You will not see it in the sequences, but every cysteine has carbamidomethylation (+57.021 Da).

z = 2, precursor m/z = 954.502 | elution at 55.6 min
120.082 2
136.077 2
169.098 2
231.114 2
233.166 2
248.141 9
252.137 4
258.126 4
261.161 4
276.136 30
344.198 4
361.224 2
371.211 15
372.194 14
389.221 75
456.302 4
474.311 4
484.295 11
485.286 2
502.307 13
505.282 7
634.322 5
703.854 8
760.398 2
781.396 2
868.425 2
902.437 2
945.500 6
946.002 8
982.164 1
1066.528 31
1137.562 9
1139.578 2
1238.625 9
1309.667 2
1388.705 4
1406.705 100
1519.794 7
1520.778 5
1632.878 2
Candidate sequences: {"QFLLPATAPTSFEGPFGK": "firm"}
Modified residues: none
Chemical formula: C91H134N20O25
Matched intensity: 94%
Cleavages seen: 11 of 17
Protein's organism: Homo sapiens
Annotated peaks: imm F = 120.082, PA internal = 169.098, FL-CO internal = 233.166, a2 = 248.141, b2-H2O = 258.126, FL internal = 261.161, b2 = 276.136, a3 = 361.224, b3-H2O = 371.211, b3-NH3 = 372.194, b3 = 389.221, a4 = 474.311, b4-H2O = 484.295, b4-NH3 = 485.286, b4 = 502.307, y5 = 505.282, y6 = 634.322, y14++ = 703.854, y15++ = 760.398, y7 = 781.396, y8 = 868.425, parent-H2O++ = 945.500, parent-NH3++ = 946.002, y10 = 1066.528, y11 = 1137.562, y12 = 1238.625, y13 = 1309.667, y14-H2O = 1388.705, y14 = 1406.705, y15 = 1519.794, y16 = 1632.878

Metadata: The sample comes from Homo sapiens. Method used for fragmentation: HCD.